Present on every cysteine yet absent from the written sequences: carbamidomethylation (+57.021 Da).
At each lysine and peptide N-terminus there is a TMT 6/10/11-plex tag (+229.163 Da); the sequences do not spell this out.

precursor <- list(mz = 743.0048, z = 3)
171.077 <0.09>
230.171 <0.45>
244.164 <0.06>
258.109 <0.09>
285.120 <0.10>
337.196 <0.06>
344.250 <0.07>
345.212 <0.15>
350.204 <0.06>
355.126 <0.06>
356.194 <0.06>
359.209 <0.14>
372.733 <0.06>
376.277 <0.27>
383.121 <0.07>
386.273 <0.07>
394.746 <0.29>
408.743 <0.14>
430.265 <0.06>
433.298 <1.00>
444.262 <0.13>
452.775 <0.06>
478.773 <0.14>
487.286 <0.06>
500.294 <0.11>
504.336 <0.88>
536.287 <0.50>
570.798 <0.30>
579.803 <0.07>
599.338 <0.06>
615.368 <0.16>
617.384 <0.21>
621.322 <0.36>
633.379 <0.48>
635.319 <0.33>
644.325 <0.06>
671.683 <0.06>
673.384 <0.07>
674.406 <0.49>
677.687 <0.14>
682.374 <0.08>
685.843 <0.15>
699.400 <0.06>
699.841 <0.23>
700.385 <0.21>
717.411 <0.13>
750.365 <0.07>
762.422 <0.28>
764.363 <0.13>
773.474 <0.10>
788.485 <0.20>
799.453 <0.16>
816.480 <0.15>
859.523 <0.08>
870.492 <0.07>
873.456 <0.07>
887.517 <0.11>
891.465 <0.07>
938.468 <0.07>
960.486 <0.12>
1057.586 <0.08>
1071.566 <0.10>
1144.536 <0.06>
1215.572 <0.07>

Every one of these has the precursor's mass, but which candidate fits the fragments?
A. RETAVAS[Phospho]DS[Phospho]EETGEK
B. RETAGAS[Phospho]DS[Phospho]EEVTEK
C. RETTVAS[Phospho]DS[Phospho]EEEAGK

C
Match counts for b and y ions: 2 for A, 2 for B and 13 for C.

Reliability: high
What each peak is:
ion	m/z
tag ion	230.17
int EAG	258.11
b4-H2O 2+	350.20
b4 2+	359.21
y1	376.28
b1	386.27
b5 2+	408.74
y2	433.30
b6 2+	444.26
b7-H3PO4 2+	478.77
y3	504.34
b8-H3PO4 2+	536.29
b3-NH3	599.34
y4-H2O	615.37
y4	633.38
b4-H2O	699.40
b4-NH3	700.39
b4	717.41
y5	762.42
a5	788.49
b5-NH3	799.45
b5	816.48
a6	859.52
b6-NH3	870.49
y6-H2O	873.46
b6	887.52
y6	891.47
y7-H3PO4	960.49
b8-H3PO4	1071.57